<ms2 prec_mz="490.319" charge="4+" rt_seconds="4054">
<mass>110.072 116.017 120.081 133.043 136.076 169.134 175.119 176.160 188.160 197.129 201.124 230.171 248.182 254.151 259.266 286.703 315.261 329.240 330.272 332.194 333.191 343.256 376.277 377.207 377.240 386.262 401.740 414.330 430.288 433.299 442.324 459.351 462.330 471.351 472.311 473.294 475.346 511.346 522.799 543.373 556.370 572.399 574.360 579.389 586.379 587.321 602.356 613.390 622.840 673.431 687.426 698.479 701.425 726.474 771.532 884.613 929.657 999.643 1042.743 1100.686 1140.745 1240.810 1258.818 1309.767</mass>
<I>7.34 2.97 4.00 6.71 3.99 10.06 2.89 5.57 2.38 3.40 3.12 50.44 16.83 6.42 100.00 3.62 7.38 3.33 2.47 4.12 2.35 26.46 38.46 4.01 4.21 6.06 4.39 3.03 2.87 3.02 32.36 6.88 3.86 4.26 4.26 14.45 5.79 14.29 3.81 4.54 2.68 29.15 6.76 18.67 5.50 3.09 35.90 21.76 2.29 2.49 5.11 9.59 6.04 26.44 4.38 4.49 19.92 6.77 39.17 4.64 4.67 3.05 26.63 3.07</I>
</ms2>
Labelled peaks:
m/z 376.277: y_1+
m/z 475.346: y_2+
m/z 572.399: y_3+
m/z 286.703: y_3++
m/z 929.657: y_4+
m/z 1042.743: y_5+
m/z 343.256: b_1+
m/z 442.324: b_2+
m/z 602.356: b_3+
m/z 701.425: b_4+
m/z 1240.810: y_7-NH3+
m/z 315.261: a_1+
m/z 414.330: a_2+
m/z 574.360: a_3+
m/z 673.431: a_4+
m/z 133.043: imm(C(cam))
m/z 230.171: cleaved tag
Candidate: (tmt)-LVC(cam)VTNLK(tmt)PVK(tmt)
Posterior probability: 90%
Monoisotopic mass: 1957.2367 Da
Protein's organism: Bacillus subtilis
Neutral mass: 1957.247 Da
Order not fixed by the main ion series: T5-N6

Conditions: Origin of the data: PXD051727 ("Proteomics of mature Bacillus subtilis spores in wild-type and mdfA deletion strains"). Sample from Bacillus subtilis PY79. Conditions of this sample: strain: PY79; material: mature spores; extract: high pH reversed-phase peptide fraction; fraction: 7. Digestion was done with trypsin. These spectra were measured on Orbitrap Fusion.